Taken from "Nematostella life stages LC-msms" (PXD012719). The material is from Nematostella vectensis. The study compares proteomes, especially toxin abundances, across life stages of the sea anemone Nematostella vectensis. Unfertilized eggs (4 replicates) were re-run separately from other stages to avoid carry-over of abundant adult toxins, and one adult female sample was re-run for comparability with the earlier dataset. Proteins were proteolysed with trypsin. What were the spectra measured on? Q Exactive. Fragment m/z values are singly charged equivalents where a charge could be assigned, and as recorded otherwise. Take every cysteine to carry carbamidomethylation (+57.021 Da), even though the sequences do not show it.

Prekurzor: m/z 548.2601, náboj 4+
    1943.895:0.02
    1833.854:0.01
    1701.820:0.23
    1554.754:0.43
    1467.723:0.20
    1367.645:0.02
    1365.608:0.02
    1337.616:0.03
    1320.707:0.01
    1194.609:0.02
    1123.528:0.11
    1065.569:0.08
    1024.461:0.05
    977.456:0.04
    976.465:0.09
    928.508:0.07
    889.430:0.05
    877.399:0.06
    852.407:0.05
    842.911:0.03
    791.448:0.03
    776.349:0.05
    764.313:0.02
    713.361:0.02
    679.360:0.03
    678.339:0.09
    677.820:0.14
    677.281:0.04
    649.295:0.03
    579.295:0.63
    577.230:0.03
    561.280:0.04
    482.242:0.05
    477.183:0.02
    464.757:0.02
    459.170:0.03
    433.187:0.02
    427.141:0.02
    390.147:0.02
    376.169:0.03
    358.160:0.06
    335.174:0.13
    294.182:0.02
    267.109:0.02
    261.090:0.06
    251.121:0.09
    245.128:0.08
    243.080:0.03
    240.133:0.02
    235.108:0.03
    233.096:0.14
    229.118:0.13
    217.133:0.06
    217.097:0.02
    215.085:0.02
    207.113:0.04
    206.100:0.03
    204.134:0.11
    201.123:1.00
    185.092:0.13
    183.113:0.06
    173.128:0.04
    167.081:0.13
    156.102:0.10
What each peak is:
* 204.134 = y2
* 335.174 = y3
* 482.242 = y4
* 579.295 = y5
* 791.448 = y7
* 928.508 = y8
* 464.757 = y8++
* 1065.569 = y9
* 1194.609 = y10
* 677.820 = y11++
* 1467.723 = y12
* 1554.754 = y13
* 1701.820 = y14
* 229.118 = b2
* 358.160 = b3
* 1337.616 = y11-NH3
* 1943.895 = y16-H2O
* 201.123 = a2
* 207.113 = int FS-CO
* 217.097 = int FS-H2O
* 217.133 = int PF-CO
* 233.096 = int EM-CO
* 235.108 = int FS
* 243.080 = int EM-H2O
* 245.128 = int PF
* 261.090 = int EM
* 267.109 = int EH
* 376.169 = int PFM
* 427.141 = int CEH
* 433.187 = int PFMG
First choice: DIEMFSLCEHHLVPFMGK
Reliability: 0.99
PTMs: only the fixed ones | Elemental formula: C98H148N24O27S3 | Monoisotopic mass: 2189.0108 Da | Mass error: +0.2 ppm | Intensity explained: 71% | Bonds covered: 14 of 17 | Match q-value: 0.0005 | Species: Nematostella vectensis | Observed mass: 2189.011 Da